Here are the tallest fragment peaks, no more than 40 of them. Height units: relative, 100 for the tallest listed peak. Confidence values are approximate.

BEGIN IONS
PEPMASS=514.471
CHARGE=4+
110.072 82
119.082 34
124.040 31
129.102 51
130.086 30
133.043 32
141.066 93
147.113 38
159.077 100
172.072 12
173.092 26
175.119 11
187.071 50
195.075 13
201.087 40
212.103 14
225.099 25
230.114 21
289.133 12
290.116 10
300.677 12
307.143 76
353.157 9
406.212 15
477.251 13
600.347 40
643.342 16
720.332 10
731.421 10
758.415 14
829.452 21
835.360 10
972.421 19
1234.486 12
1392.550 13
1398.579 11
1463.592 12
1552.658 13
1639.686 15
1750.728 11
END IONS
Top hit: GETQSHQWEHDNEAVC(cam)K
Conf.: very strong, 99%
Modified residues: carbamidomethylation on C16 | Elemental formula: C84H123N27O32S | Monoisotopic mass: 2053.8548 Da | Bonds covered: 10 of 16 | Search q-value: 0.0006 | Neutral mass: 2053.855 Da | Order not shown by the fragments: G1-E2, T3-Q4, H6-E9, N12-E13
Annotation: 110.072 [imm H], 129.102 [y1-H2O], 130.086 [y1-NH3], 133.043 [imm C(cam)], 147.113 [y1], 159.077 [a2], 173.092 [EA-CO internal], 187.071 [b2], 201.087 [EA internal], 212.103 [TQ-H2O internal], 225.099 [SH internal], 230.114 [TQ internal], 289.133 [y2-H2O], 290.116 [y2-NH3], 307.143 [y2], 353.157 [QSH internal], 406.212 [y3], 477.251 [y4], 720.332 [y6], 835.360 [y7], 972.421 [y8], 1398.579 [y11-NH3], 1552.658 [y12], 1639.686 [y13], 1750.728 [y14-NH3]

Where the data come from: The study covers Spodoptera frugiperda and Trichoplusia ni. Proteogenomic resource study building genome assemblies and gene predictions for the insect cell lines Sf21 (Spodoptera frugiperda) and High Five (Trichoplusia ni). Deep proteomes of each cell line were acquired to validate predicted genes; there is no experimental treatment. Sample conditions: strain: Sf21; material: cells; extract: tryptic peptides, high pH reversed-phase prefractionated; method: MaxQuant Andromeda peak list, HCD FTMS. Proteolysis: trypsin. Where isotope peaks gave a fragment's charge, it was converted to its singly charged m/z.